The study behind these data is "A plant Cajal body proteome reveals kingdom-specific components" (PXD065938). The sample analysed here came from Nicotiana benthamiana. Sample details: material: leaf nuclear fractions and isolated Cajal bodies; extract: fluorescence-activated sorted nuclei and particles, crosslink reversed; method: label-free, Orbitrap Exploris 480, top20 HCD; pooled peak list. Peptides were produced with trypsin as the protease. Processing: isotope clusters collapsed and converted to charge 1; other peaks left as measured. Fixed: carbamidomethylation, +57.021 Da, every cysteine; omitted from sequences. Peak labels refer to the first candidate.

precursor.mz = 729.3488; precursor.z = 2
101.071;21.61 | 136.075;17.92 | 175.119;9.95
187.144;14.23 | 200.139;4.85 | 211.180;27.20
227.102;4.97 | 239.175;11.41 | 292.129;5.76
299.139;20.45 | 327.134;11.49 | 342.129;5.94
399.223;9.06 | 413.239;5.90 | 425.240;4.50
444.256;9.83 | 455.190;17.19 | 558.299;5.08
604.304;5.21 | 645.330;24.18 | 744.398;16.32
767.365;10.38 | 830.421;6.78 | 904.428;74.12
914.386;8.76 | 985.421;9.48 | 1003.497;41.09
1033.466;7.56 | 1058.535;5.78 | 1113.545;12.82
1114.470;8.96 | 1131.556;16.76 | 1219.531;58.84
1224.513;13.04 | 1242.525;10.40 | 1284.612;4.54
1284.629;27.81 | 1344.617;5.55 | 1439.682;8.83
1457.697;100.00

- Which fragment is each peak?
  y1: 175.119
y4: 444.256
y5: 558.299
y6: 645.330
y7: 744.398
y8: 904.428
y9: 1003.497
y10: 1131.556
b2: 327.134
b3: 455.190
y10-H2O: 1113.545
a2: 299.139
internal-YQ: 292.129
Imm-Q: 101.071
Imm-Y: 136.075

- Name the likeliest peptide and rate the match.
  YYQVCVSNPTAR
Estimated confidence: high

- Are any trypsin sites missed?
  None.

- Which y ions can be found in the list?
  y1, y4, y5, y6, y7, y8, y9 and y10.

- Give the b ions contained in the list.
  b2 and b3.

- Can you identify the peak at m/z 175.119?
  It is y1 at m/z 175.119: the last residue (R), charge 1+.